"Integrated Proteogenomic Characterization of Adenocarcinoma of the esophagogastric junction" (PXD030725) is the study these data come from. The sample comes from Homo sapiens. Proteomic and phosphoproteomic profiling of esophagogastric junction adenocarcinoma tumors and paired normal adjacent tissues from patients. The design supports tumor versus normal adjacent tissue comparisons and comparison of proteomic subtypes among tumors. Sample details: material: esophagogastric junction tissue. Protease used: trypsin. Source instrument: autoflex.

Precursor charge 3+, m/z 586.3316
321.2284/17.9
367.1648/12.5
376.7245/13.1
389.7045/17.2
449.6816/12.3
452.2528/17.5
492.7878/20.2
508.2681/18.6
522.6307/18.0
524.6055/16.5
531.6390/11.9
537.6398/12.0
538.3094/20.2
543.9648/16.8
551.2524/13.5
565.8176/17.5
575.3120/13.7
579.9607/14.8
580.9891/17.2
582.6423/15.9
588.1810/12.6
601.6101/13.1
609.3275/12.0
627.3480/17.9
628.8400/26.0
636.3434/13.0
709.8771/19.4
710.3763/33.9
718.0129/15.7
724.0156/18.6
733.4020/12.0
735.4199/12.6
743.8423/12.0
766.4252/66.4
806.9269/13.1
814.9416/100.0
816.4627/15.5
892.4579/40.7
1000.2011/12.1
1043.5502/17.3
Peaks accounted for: y5 (627.3480), y7 +HQ (892.4579), y11 2+ (709.8771), y12 2+ +L (766.4252), y13 2+ +P (814.9416), b6 2+ (376.7245), b9 2+ +LHQ (565.8176), y5-H2O (609.3275), b3-H2O (321.2284), b6-NH3 (735.4199), b8-H2O 2+ (492.7878)
Peptide call: KPLYLHLHQTLHKE - highly likely, 90%
Modified residues: none
Molecular formula: C82H129N23O20
Calculated mass: 1755.9784 Da
Precursor error: -3.1 ppm
Explained intensity: 42%
Bond coverage: 6 of 13
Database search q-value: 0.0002
Protein match: Axin interactor, dorsalization-associated protein (AIDA, Q96BJ3)
Residues: 293-306
Taxon: Homo sapiens
Measured neutral mass: 1755.973 Da